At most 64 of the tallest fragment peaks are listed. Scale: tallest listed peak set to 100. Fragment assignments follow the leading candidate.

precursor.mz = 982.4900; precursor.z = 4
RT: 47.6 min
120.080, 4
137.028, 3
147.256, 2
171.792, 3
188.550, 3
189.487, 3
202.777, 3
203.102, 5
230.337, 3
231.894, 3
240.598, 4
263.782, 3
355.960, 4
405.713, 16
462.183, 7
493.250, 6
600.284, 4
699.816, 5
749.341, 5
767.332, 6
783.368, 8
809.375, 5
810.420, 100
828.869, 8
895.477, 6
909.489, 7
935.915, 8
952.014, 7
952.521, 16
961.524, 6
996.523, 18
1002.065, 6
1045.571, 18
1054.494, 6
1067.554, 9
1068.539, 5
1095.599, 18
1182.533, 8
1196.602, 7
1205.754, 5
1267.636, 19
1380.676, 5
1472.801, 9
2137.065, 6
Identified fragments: {"120.080": "imm(F)", "203.102": "b2", "405.713": "y7^2+", "462.183": "b5", "600.284": "y5", "699.816": "b14-H2O^2+", "767.332": "b8", "810.420": "y7", "895.477": "y18-H2O^2+", "909.489": "y8", "952.014": "y19-H2O^2+", "952.521": "y19-NH3^2+", "996.523": "y9", "1045.571": "y21-NH3^2+", "1067.554": "y10", "1095.599": "y22-H2O^2+", "1182.533": "b12", "1196.602": "y11", "1267.636": "y12"}
Proposed sequence: TTSGDPHASTVQFSNSTTSVLATLAALAEASVPLSNSHR via the M+1 peak (confidence 65%); TTSGDPHASTVQFSN(deam)STTSVLATLAALAEASVPLSNSHR (confidence 20%)
The extra dalton could be deamidation or an isotope peak.
Protein's organism: Homo sapiens

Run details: Derived from Homo sapiens. Peptides were generated by digestion with trypsin. Which fragmentation method? HCD.